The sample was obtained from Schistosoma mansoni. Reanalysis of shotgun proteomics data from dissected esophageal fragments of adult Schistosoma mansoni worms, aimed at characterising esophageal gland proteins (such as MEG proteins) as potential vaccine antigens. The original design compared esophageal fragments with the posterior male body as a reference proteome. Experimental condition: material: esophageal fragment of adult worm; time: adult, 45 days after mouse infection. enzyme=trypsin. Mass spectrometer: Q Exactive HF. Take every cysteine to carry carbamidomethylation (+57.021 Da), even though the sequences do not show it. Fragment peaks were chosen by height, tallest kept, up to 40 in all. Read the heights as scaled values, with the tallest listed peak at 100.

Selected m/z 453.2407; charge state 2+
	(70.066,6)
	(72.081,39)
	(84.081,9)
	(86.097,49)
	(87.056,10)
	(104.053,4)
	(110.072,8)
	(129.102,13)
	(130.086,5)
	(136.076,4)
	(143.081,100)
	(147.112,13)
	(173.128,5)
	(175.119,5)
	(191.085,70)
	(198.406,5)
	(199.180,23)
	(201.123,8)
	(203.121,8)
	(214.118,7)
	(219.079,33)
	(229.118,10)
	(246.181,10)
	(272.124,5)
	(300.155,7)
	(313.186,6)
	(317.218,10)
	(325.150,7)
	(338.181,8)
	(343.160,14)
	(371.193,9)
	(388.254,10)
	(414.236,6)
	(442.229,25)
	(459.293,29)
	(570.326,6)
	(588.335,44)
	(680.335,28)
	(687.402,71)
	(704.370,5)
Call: SMVEAAAVK - 0.99
Monoisotopic mass: 904.4688 Da; Precursor mass error: -2.2 ppm; Share of listed intensity explained: 73%; Cleavages seen: 7 of 8; Order taken from the database: S1-M2
Matched peaks: 72.081 [imm. V], 84.081 [imm. K-NH3], 104.053 [imm. M], 129.102 [y1-H2O], 130.086 [y1-NH3], 143.081 [internal AA], 147.112 [y1], 191.085 [a2], 201.123 [internal VE-CO], 214.118 [internal AAA], 219.079 [b2], 229.118 [internal VE], 246.181 [y2], 272.124 [internal EAA], 300.155 [internal VEA], 313.186 [internal AAAV], 317.218 [y3], 343.160 [internal EAAA], 371.193 [internal VEAA], 388.254 [y4], 459.293 [y5], 570.326 [y6-H2O], 588.335 [y6], 687.402 [y7]